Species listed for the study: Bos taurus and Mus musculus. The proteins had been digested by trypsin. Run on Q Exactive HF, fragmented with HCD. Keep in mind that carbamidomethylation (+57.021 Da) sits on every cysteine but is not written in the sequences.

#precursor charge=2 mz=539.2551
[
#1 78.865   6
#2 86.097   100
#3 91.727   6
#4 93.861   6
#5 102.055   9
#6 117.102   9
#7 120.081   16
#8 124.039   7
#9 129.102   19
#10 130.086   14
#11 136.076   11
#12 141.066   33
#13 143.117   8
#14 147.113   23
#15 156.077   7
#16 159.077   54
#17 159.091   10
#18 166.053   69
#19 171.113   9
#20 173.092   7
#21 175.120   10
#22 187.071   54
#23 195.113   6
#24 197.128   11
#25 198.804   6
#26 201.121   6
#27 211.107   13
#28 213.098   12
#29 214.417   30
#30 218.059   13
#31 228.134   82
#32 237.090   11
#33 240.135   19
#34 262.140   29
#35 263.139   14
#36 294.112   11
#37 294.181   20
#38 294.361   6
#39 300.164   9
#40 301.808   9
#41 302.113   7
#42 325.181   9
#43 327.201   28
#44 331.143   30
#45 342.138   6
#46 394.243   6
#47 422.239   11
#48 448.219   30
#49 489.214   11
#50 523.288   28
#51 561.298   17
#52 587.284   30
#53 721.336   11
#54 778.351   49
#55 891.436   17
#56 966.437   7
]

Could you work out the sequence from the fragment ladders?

The precursor ion (m/z 539.2551, charge 2+) has a neutral mass of 1076.496 Da.

Beginning at water plus a proton (19.018), read the y ions from the C-terminus:
y1 147.113: +128.095 = K
y2 262.140: +115.027 = D
y3 448.219: +186.079 = W
y4 561.298: +113.079 = L/I
y5 721.336: +160.038 = C(+57.02)
y6 778.351: +57.015 = G
y7 891.436: +113.085 = L/I
Whole peptide (MH+) minus the last y ion: 186.07 = possibly W, or A + D, or E + G

Combined: <gap 186.07>LGCLWDK. These steps give only the mass of each gap. Each L may be isoleucine.

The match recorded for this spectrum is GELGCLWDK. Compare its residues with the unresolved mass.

The gap of 186.07 is GE, calculated 186.064.
Calculated mass 1076.496 Da; observed 1076.496 Da.

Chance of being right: 0.99
Labelled peaks:
  86.10 L/I immonium
  102.06 E immonium
  129.10 y1-H2O
  130.09 y1-NH3
  147.11 y1
  159.08 a2
  159.09 W immonium
  187.07 b2
  262.14 y2
  331.14 internal-LGC
  448.22 y3
  561.30 y4
  721.34 y5
  778.35 y6
  891.44 y7